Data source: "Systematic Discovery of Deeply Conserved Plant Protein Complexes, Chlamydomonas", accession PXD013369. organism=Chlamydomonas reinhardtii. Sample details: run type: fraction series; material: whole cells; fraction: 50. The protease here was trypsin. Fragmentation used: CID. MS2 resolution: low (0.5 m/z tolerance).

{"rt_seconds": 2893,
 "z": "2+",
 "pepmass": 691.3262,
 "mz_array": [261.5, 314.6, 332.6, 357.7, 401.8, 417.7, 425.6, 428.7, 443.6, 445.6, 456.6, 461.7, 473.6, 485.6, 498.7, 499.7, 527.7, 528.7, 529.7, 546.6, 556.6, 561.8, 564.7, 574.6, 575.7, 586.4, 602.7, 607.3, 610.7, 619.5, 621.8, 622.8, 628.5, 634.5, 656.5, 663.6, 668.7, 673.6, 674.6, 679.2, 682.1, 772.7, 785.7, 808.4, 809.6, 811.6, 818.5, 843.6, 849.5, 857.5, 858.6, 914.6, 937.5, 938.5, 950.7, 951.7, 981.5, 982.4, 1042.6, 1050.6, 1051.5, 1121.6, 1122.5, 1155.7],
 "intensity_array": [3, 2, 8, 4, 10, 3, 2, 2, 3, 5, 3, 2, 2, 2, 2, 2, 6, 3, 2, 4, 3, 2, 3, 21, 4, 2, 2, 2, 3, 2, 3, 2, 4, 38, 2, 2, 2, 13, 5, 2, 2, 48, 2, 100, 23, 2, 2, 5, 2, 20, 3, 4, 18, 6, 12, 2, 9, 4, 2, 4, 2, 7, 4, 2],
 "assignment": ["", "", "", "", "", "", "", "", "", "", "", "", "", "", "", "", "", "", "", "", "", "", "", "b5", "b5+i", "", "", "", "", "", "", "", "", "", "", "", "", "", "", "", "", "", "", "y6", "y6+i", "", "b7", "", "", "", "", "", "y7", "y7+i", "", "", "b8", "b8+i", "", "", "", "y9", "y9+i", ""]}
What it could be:
- MEALEPFYPER (99%)
PTMs: none | Chemical formula: C63H92N14O19S | Theoretical neutral mass: 1380.6384 Da | Error: -0.4 ppm | Intensity explained: 42% | Backbone bonds with an ion: 5 of 10 | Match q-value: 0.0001 | Neutral mass: 1380.638 Da | Order not shown by the fragments: M1-E2, A3-L4, P6-F7, P9-R11